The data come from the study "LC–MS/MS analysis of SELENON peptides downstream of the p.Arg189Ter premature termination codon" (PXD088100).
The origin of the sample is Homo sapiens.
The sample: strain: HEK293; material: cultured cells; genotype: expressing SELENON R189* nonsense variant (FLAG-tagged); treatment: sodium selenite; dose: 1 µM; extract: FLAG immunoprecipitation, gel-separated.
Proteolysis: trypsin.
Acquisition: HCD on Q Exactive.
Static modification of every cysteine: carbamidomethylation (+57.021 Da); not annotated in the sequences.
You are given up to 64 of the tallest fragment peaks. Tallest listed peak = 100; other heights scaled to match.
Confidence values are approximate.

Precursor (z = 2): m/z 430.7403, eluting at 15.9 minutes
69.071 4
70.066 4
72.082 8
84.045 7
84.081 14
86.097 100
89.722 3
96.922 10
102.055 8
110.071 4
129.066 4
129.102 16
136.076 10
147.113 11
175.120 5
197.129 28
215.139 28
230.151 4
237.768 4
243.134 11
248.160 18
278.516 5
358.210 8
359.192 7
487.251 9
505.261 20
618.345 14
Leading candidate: ELIEQTK
Assignment confidence: fairly confident
Molecular formula: C37H65N9O14 | Precursor error: +1.1 ppm | Share of listed intensity explained: 75% | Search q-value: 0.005 | Protein: Thimet oligopeptidase (THOP1, P52888) | Location: 39-45 | Measured neutral mass: 859.466 Da
Assignments:
69.071 4 unassigned
70.066 4 unassigned
72.082 8 unassigned
84.045 7 immonium E-H2O
84.081 14 immonium K-NH3
86.097 100 immonium L/I
89.722 3 unassigned
96.922 10 unassigned
102.055 8 a1
110.071 4 unassigned
129.066 4 unassigned
129.102 16 y1-H2O
136.076 10 unassigned
147.113 11 y1
175.120 5 unassigned
197.129 28 unassigned
215.139 28 a2
230.151 4 y2-H2O
237.768 4 unassigned
243.134 11 b2
248.160 18 y2
278.516 5 unassigned
358.210 8 y3-H2O
359.192 7 y3-NH3
487.251 9 y4-H2O
505.261 20 y4
618.345 14 y5